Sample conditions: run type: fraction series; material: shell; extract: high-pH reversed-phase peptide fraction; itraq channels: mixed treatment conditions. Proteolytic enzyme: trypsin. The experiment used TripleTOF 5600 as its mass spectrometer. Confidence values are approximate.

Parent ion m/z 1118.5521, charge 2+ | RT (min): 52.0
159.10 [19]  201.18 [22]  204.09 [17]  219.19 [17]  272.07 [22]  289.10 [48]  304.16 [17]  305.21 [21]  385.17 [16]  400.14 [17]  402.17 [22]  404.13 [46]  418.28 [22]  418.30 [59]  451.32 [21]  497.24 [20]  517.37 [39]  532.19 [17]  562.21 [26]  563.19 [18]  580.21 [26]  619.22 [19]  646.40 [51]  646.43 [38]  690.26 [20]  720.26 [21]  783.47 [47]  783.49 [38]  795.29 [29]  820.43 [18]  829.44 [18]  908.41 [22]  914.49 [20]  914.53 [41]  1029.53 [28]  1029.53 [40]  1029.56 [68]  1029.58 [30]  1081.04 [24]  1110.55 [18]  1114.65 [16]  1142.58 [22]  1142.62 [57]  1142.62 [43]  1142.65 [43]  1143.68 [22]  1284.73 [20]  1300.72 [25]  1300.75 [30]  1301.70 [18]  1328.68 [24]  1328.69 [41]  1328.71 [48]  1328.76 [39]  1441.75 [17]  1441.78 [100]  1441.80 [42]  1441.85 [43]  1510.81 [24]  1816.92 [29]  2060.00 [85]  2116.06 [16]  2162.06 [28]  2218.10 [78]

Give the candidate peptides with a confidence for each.
[iTRAQ8plex]-IVEHMDLWLSQC[Carbamidomethyl]QDTG, near certain

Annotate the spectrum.
b9 1441.78, b14 2060.00, b1 418.30, b3 646.40, b4 783.47, internal C[Carbamidomethyl]QD 404.13, b7 1142.62, b8 1328.69, b6 1029.53, b2 517.37, y7 795.29, b12 1816.92, y5 580.21, b10-H2O 1510.81, b15++ 1081.04, b5 914.49, y6-H2O 690.26, b11-NH3++ 820.43

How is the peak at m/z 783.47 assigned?
The ion b4 accounts for m/z 783.47: the first 4 residues (IVEH), charge 1+.